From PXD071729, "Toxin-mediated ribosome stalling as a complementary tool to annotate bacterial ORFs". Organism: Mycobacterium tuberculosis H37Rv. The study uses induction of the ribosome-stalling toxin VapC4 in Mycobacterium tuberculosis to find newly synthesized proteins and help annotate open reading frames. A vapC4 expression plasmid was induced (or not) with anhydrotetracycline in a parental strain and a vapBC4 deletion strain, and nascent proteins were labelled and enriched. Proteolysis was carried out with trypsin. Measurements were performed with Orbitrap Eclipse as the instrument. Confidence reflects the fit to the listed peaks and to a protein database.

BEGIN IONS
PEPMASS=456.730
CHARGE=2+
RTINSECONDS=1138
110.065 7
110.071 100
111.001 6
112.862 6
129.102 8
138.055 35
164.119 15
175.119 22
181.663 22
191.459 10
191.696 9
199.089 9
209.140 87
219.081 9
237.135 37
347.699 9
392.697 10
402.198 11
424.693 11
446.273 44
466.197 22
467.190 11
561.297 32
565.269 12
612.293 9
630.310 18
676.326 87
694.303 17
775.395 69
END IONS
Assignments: y1 175.119, y4 446.273, y5 561.297, y6 676.326, y7 775.395, b2 237.135, b4 467.190, a2 209.140, imm H 110.071
Hits:
* HVDDATVR: 99%
Modifications: none; Backbone bonds with an ion: 5 of 7; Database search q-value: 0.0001; Protein: 1,4-dihydroxy-2-naphthoyl-CoA synthase (menB, P9WNP5); Species: Mycobacterium tuberculosis; Precursor neutral mass: 911.445 Da; Order taken from the database: A5-V7